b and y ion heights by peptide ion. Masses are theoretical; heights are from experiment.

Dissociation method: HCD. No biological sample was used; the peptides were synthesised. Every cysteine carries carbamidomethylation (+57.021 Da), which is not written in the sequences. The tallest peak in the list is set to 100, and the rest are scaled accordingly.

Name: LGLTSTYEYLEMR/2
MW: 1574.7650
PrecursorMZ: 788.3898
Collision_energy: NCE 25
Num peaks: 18
171.113 11 b2
175.119 13 y1
284.197 25 b3
306.159 22 y2
385.245 27 b4
435.202 25 y3
472.277 5 b5
548.286 18 y4
646.795 11 y10^2+
703.337 8 y11^2+
711.349 30 y5
840.392 42 y6
865.430 5 b8
1003.455 77 y7
1104.503 71 y8
1191.535 100 y9
1292.583 74 y10
1462.688 10 y12

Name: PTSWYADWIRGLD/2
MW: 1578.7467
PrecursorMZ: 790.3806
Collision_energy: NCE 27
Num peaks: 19
199.108 48 b2
247.129 3 y2
286.140 31 b3
460.251 28 y4
472.219 28 b4
573.336 21 y5
635.282 14 b5
638.809 17 b10^2+
667.320 14 b11^2+
706.320 14 b6
723.862 24 b12^2+
759.415 48 y6
821.346 17 b7
874.442 48 y7
945.479 100 y8
1108.542 97 y9
1294.621 34 y10
1381.654 76 y11
1482.701 28 y12

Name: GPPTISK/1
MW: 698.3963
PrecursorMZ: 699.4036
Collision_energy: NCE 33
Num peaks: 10
147.113 7 y1
155.081 100 b2
234.145 25 y2
252.134 34 b3
347.229 42 y3
353.182 93 b4
466.266 63 b5
545.329 45 y5
553.298 21 b6
642.382 39 y6

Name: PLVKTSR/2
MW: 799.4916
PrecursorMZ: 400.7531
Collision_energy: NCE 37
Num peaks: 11
175.119 80 y1
211.144 49 b2
246.150 4 y4^2+
262.151 12 y2
295.685 2 y5^2+
310.213 2 b3
352.227 3 y6^2+
363.199 30 y3
491.294 74 y4
590.362 100 y5
703.446 51 y6

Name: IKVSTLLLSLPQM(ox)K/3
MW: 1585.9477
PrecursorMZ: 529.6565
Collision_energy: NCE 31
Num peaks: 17
242.186 3 b2
260.133 16 y4^2+
294.148 13 y2
316.675 4 y5^2+
341.255 2 b3
378.255 3 b7^2+
416.733 2 y7^2+
422.207 2 y3
478.313 2 b9^2+
519.260 100 y4
632.344 11 y5
642.419 27 b6
719.376 36 y6
755.503 34 b7
832.460 14 y7
868.587 5 b8
955.619 8 b9

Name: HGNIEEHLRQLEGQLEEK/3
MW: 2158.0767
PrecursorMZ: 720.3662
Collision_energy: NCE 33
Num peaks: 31
147.113 50 y1
195.088 76 b2
276.155 56 y2
309.131 24 b3
405.198 21 y3
422.215 21 b4
518.282 18 y4
543.776 12 b9^2+
551.257 12 b5
607.805 9 b10^2+
664.347 15 b11^2+
680.300 18 b6
703.362 24 y6
728.868 32 b12^2+
740.399 15 y12^2+
757.379 24 b13^2+
804.921 12 y13^2+
817.359 3 b7
821.408 100 b14^2+
832.405 12 y7
869.442 32 y14^2+
877.950 38 b15^2+
925.984 18 y15^2+
930.443 9 b8
942.472 47 b16^2+
945.489 3 y8
983.005 32 y16^2+
1006.993 18 b17^2+
1011.516 71 y17^2+
1086.544 9 b9
1229.648 3 y10

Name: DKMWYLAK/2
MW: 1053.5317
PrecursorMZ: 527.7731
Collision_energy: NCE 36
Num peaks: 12
147.113 82 y1
218.150 99 y2
244.129 51 b2
331.234 83 y3
375.170 39 b3
470.260 11 y7^2+
494.297 66 y4
561.249 11 b4
680.377 76 y5
724.312 17 b5
811.417 100 y6
837.396 7 b6

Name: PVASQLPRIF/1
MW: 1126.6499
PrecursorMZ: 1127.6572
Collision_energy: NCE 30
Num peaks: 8
268.166 22 b3
355.198 25 b4
483.256 100 b5
532.324 88 y4
596.340 96 b6
645.408 22 y5
849.494 55 b8
962.578 25 b9

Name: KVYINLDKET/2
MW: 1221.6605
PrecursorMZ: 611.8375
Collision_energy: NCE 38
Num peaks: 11
120.066 86 y1
228.171 86 b2
377.203 100 y3
492.230 43 y4
504.318 29 b4
605.314 14 y5
618.361 14 b5
719.357 29 y6
731.445 14 b6
846.472 43 b7
995.504 14 y8

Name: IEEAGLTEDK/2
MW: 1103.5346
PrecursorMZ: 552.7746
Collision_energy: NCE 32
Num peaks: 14
147.113 4 y1
243.134 76 b2
262.140 19 y2
367.190 1 y7^2+
372.177 13 b3
391.182 13 y3
443.214 1 b4
492.230 40 y4
500.235 2 b5
605.314 9 y5
662.336 46 y6
733.373 50 y7
862.415 100 y8
991.458 51 y9

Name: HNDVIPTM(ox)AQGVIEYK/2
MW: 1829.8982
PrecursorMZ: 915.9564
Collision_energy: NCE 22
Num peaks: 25
147.113 4 y1
252.109 17 b2
310.176 14 y2
367.136 10 b3
439.219 8 y3
466.204 21 b4
552.303 6 y4
562.264 4 b10^2+
579.289 100 b5
640.309 3 b12^2+
683.358 2 y12^2+
708.393 3 y6
761.372 3 b14^2+
847.427 5 y15^2+
995.461 3 b9
1123.520 2 b10
1252.624 88 y11
1279.610 7 b12
1365.708 16 y12
1392.694 6 b13
1464.777 7 y13
1521.737 9 b14
1579.804 9 y14
1684.800 3 b15
1693.847 2 y15

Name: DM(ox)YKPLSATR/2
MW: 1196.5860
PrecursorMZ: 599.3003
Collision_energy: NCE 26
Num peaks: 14
175.119 3 y1
263.070 27 b2
347.204 2 y3
386.737 3 y7^2+
426.133 15 b3
434.236 3 y4
468.269 6 y8^2+
541.787 26 y9^2+
547.320 1 y5
554.228 3 b4
644.373 100 y6
772.468 13 y7
935.531 15 y8
1023.482 2 b9

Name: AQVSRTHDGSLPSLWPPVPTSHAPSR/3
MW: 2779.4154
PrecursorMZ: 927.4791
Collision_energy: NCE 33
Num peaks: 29
175.119 12 y1
200.103 12 b2
299.171 5 b3
359.204 8 y3
426.720 17 y8^2+
430.241 6 y4
448.223 6 b8^2+
476.733 11 b9^2+
520.249 25 b10^2+
524.780 5 y10^2+
567.300 6 y5
573.307 62 y11^2+
576.791 20 b11^2+
625.318 4 b12^2+
654.332 3 y6
668.834 12 b13^2+
725.376 4 b14^2+
780.411 5 b7
852.432 53 y8
866.942 4 b16^2+
895.438 26 b8
951.501 6 y9
1039.492 6 b10
1048.553 42 y10
1145.606 100 y11
1152.576 24 b11
1331.686 7 y12
1449.745 6 b14
1635.824 5 b15